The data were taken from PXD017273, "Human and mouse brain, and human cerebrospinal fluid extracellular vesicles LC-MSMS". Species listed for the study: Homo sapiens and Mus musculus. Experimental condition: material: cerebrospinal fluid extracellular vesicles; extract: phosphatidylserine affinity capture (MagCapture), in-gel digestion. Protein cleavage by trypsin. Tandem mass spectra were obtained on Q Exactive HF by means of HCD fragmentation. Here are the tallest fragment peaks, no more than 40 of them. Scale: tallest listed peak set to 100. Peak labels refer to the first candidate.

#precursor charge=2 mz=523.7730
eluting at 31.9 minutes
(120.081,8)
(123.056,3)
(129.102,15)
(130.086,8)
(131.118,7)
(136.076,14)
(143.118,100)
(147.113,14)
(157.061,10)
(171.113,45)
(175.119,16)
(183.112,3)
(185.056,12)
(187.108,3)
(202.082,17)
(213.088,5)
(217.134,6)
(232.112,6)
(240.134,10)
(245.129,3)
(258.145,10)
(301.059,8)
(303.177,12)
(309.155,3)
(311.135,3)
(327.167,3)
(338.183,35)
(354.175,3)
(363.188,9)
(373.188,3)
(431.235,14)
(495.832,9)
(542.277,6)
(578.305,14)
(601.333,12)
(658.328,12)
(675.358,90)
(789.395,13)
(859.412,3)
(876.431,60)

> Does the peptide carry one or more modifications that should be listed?
No.

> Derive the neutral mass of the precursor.
A neutral mass of 1045.531 Da follows from (m/z − 1.00728) × 2.

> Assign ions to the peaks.
120.081 (imm. F); 143.118 (a2); 171.113 (b2); 175.119 (y1); 187.108 (int(VS)); 202.082 (int(SN)); 217.134 (int(PF-CO)); 240.134 (b3-H2O); 245.129 (int(PF)); 258.145 (b3); 303.177 (y2); 338.183 (y5 2+); 354.175 (b4-H2O); 373.188 (int(PFQ)); 431.235 (y3); 578.305 (y4); 658.328 (y5-NH3); 675.358 (y5); 789.395 (y6); 859.412 (y7-NH3); 876.431 (y7)

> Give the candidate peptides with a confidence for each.
1) AVSNPFQQR | 99%

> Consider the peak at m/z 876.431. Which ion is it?
Peak m/z 876.431 -> y7: the last 7 residues (SNPFQQR), charge 1+.

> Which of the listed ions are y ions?
y1, y2, y3, y4, y5, y6 and y7.

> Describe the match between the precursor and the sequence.
Calculated m/z 523.7725 implies an error of +0.9 ppm.

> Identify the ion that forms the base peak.
Assignment for m/z 143.118: a2, i.e. the first 2 residues (AV), charge 1+, minus CO.